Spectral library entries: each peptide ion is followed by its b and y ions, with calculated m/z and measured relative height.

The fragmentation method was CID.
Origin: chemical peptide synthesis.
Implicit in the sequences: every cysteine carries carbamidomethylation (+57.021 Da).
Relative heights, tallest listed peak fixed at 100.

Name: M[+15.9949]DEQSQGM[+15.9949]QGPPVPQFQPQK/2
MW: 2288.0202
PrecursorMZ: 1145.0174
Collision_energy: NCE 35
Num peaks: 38
372.224 7 y3+
392.112 1 b3+
500.283 1 y4+
520.171 1 b4+
583.322 1 y10++
607.203 1 b5+
647.351 3 y5+
735.261 2 b6+
749.380 1 y13++
775.410 1 y6+
777.890 1 y14++
792.283 1 b7+
841.920 1 y15++
872.462 100 y7+
885.436 2 y16++
939.318 3 b8+
949.465 3 y17++
971.531 1 y8+
1013.986 3 y18++
1067.377 8 b9+
1068.584 5 y9+
1071.500 1 y19++
1124.398 11 b10+
1165.636 24 y10+
1221.451 1 b11+
1222.658 18 y11+
1318.504 1 b12+
1350.716 4 y12+
1417.572 47 b13+
1497.752 2 y13+
1514.625 1 b14+
1554.773 9 y14+
1642.684 2 b15+
1682.832 2 y15+
1769.864 2 y16+
1789.752 2 b16+
1897.922 1 y17+
1917.811 9 b17+

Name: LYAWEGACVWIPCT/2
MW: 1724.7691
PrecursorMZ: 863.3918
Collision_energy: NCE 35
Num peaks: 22
277.155 1 b2+
280.096 2 y2+
377.149 56 y3+
490.233 12 y4+
534.271 2 b4+
663.314 3 b5+
676.312 6 y5+
720.335 2 b6+
775.381 17 y6+
791.372 9 b7+
935.411 5 y7+
951.403 4 b8+
1006.448 1 y8+
1050.471 10 b9+
1063.470 2 y9+
1192.513 3 y10+
1236.551 18 b10+
1349.635 100 b11+
1378.592 2 y11+
1446.688 1 b12+
1449.629 1 y12+
1606.718 1 b13+

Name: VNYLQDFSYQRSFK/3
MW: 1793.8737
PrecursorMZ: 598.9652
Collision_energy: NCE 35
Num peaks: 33
191.110 1 y3++
214.119 14 b2+
269.161 1 y4++
294.181 1 y2+
333.190 1 y5++
377.182 12 b3+
381.213 1 y3+
414.722 1 y6++
458.238 2 y7++
490.266 4 b4+
531.772 7 y8++
537.314 1 y4+
589.285 10 y9++
618.325 1 b5+
653.315 47 y10++
665.373 1 y5+
709.857 43 y11++
733.352 2 b6+
751.357 1 b12++
791.388 100 y12++
824.891 1 b13++
828.436 1 y6+
848.410 71 y13++
880.420 1 b7+
915.468 1 y7+
967.452 1 b8+
1062.537 1 y8+
1130.515 1 b9+
1177.564 1 y9+
1258.574 1 b10+
1305.622 1 y10+
1414.675 1 b11+
1501.707 1 b12+

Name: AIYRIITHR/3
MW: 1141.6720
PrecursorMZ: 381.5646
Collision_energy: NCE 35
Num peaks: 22
175.119 1 y1+
185.128 5 b2+
207.116 1 y3++
252.650 1 b4++
263.658 1 y4++
309.192 1 b5++
312.178 1 y2+
320.200 1 y5++
348.192 1 b3+
365.734 2 b6++
398.251 2 y6++
413.226 10 y3+
416.258 1 b7++
479.783 100 y7++
484.787 1 b8++
504.293 1 b4+
526.310 1 y4+
536.325 6 y8++
617.377 3 b5+
639.394 1 y5+
730.461 1 b6+
831.509 1 b7+